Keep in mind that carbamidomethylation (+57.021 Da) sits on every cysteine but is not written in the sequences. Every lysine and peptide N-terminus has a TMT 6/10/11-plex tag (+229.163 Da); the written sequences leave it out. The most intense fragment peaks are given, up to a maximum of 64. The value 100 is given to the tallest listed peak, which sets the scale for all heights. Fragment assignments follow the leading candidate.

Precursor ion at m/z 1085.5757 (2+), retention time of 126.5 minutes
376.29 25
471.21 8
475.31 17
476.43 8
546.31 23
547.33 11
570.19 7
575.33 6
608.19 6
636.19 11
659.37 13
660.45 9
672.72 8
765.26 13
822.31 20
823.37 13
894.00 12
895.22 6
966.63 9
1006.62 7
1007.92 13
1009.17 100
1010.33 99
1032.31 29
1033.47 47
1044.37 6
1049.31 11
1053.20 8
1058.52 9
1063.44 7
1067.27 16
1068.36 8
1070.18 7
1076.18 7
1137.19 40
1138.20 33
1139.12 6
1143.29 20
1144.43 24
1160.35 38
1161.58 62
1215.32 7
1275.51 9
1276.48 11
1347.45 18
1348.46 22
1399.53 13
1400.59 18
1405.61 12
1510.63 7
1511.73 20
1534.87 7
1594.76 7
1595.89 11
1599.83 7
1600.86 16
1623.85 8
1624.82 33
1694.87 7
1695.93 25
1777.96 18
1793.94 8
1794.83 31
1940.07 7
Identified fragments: y(1) = 376.29, y(2) = 475.31, y(3) = 546.31, a(4) = 608.19, b(4) = 636.19, y(4) = 659.37, b(5) = 765.26, y(5) = 822.31, y(5) iso1 = 823.37, b(7) = 1009.17, y(7) = 1032.31, y(8) = 1161.58, y(9) = 1276.48, b(10) = 1348.46, y(10) = 1405.61, b(11) = 1511.73, y(11) = 1534.87, b(12) = 1624.82, b(13) = 1695.93, y(14) = 1777.96, b(14) = 1794.83
Proposed peptide: YGGEEEDQ(deam)PIYLAVK, probability 45%
Observed mass: 2169.137 Da

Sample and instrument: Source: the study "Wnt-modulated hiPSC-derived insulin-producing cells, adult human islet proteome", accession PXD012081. The sample was obtained from Homo sapiens. Experimental condition: run type: fraction series; material: hiPSC-derived pancreatic endocrine cells and adult pancreatic islets (mixed in TMT pool); extract: basic pH reversed-phase peptide fraction. enzyme=trypsin. Instrument = Orbitrap Fusion; fragmentation = CID. Fragment tolerance: 0.5 m/z.